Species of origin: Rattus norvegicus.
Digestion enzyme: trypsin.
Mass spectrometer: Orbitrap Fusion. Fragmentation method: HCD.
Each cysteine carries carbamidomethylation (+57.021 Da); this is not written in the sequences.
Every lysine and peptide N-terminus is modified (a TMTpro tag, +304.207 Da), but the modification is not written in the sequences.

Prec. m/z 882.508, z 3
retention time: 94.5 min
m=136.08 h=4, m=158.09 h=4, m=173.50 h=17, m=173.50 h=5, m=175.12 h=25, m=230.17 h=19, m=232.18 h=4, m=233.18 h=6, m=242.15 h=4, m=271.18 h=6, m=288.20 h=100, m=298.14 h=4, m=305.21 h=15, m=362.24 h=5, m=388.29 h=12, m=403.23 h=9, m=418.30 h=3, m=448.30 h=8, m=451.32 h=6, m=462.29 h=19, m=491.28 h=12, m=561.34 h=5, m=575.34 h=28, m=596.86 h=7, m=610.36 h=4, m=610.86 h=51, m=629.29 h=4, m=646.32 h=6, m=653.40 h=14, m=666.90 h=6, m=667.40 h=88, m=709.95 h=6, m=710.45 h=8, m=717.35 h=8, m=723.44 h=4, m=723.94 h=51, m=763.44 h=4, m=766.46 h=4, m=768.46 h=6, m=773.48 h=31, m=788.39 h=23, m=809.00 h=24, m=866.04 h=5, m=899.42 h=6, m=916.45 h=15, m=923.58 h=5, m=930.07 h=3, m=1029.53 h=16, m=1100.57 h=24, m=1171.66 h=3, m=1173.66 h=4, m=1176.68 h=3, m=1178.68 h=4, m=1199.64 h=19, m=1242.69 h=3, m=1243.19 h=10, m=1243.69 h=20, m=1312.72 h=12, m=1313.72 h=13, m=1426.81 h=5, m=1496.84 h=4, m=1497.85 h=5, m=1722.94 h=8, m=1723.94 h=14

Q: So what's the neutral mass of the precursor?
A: 2644.502 Da, i.e. (m/z − 1.00728) × 3.

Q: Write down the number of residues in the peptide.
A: 19 residues.

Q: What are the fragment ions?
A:
- 175.12: y1
- 288.20: y2
- 403.23: y3
- 646.32: y5
- 717.35: y6
- 788.39: y7
- 916.45: y8
- 1029.53: y9
- 1100.57: y10
- 1199.64: y11
- 1312.72: y12
- 1496.84: y14
- 1722.94: y16
- 362.24: b1
- 491.28: b2
- 923.58: b3
- 462.29: b3^2
- 575.34: b5^2
- 610.86: b6^2
- 667.40: b7^2
- 723.94: b8^2
- 773.48: b9^2
- 809.00: b10^2
- 158.09: y1-17
- 271.18: y2-17
- 629.29: y5-17
- 899.42: y8-17
- 242.15: internal LQ
- 298.14: internal PEA
- 305.21: cleaved tag
- 1313.72: y12+i
- 1497.85: y14+i
- 1723.94: y16+i

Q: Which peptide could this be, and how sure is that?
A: GEKPEALIVALQAANEDLR [99%]

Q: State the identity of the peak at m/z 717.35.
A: The peak at m/z 717.35 is assigned to y6, which represents the last 6 residues (ANEDLR), charge 1+.

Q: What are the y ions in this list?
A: y1, y2, y3, y5, y6, y7, y8, y9, y10, y11, y12, y14 and y16.

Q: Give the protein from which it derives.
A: Janus kinase and microtubule interacting protein 2 (Jakmip2, A0A0G2JT21), residues 9 to 27.